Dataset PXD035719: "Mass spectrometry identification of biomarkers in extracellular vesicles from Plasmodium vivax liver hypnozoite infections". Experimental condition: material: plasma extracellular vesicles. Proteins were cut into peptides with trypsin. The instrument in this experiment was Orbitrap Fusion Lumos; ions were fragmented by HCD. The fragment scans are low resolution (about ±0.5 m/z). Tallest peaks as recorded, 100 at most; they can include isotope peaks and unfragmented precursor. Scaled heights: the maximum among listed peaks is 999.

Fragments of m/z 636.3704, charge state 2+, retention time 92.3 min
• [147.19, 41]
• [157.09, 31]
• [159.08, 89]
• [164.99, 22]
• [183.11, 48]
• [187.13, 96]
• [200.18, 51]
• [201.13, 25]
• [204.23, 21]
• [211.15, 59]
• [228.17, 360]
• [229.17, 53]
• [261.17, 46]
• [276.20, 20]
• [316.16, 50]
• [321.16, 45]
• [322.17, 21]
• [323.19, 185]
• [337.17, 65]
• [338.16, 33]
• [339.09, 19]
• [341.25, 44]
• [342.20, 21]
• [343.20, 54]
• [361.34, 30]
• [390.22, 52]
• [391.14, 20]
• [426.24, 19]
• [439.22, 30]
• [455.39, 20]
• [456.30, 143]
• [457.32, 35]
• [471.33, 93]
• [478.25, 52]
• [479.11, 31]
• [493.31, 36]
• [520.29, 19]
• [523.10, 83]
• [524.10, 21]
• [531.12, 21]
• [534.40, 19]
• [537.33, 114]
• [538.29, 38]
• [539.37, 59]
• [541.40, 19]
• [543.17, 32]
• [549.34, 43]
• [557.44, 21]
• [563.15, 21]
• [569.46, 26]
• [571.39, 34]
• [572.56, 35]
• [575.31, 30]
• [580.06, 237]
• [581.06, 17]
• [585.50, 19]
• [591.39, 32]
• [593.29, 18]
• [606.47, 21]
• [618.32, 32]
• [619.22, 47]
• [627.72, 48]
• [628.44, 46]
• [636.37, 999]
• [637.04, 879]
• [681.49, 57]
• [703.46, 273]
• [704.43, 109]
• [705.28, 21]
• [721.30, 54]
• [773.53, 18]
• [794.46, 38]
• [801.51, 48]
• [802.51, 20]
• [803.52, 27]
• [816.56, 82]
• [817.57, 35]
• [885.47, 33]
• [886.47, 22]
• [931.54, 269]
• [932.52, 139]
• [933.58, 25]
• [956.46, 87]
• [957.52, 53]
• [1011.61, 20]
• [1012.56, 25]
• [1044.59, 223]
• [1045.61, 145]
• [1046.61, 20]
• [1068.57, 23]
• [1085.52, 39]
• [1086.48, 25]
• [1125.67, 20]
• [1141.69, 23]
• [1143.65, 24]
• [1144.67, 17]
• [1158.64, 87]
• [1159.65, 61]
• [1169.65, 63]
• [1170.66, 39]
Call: INIDIPLPLGGK with a sodium ion in place of a proton (+21.982 Da); the site is not settled
Certainty: high, 90%
Fragment annotation:
147.19,y1
187.13,y2-NH3
200.18,a2
204.23,y2
211.15,b2-NH3
228.17,b2
261.17,y3
323.19,b3-H2O
341.25,b3
471.33,y5
478.25,b4
523.10,y10++
580.06,y11++
591.39,b5
681.49,y7
773.53,a7
794.46,y8
801.51,b7
802.51,b7 isotope
931.54,y9
932.52,y9 isotope
1011.61,b9
1044.59,y10
1045.61,y10 isotope
1068.57,b10
1125.67,b11
1141.69,y11-NH3
1158.64,y11
1159.65,y11 isotope